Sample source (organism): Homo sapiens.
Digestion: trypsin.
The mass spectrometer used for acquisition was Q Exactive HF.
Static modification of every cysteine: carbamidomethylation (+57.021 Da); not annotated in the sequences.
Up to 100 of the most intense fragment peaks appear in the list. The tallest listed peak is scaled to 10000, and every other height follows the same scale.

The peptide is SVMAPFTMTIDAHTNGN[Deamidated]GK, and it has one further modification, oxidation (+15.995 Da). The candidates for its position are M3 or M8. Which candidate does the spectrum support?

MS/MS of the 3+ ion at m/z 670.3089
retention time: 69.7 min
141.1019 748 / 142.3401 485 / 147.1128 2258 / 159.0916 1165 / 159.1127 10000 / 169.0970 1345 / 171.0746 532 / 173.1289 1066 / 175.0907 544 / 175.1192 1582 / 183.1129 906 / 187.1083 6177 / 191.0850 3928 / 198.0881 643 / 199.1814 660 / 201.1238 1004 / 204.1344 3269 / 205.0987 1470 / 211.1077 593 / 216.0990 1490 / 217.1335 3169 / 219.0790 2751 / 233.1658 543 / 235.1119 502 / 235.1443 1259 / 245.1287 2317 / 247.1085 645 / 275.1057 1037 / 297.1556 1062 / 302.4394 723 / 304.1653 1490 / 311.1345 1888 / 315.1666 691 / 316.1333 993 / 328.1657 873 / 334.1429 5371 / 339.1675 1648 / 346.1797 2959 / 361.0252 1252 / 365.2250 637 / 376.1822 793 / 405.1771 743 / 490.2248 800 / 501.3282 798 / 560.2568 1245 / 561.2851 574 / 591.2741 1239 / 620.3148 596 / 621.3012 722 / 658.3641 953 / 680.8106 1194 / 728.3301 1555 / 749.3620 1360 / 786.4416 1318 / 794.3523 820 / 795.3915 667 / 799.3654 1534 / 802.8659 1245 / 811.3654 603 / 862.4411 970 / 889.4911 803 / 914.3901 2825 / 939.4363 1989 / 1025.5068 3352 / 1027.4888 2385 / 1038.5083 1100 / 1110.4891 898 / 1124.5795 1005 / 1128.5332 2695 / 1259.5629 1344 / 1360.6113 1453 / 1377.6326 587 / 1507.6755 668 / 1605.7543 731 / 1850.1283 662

A fit to b3 at 334.1429, y12 at 1259.5629 and y13 at 1360.6113 is obtained with M3 and not with M8. So it is M3: SVM[Oxidation]APFTMTIDAHTNGN[Deamidated]GK.

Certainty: probable
Marked peaks: 147.11 (y1), 159.11 (a2), 169.10 (b2-H2O), 187.11 (b2), 191.09 (internal M[Oxidation]A-CO), 198.09 (internal TN-H2O), 204.13 (y2), 216.10 (internal TN), 217.13 (internal PF-CO), 219.08 (internal M[Oxidation]A), 245.13 (internal PF), 247.11 (internal VM[Oxidation]), 316.13 (b3-H2O), 328.17 (internal MTI-H2O), 334.14 (b3), 346.18 (internal MTI), 376.18 (y4), 405.18 (b4), 490.22 (y5), 591.27 (y6), 680.81 (y13 2+), 728.33 (y7), 794.35 (y15-NH3 2+), 799.37 (y8), 802.87 (y15 2+), 914.39 (y9), 1027.49 (y10), 1128.53 (y11), 1259.56 (y12), 1360.61 (y13), 1507.68 (y14)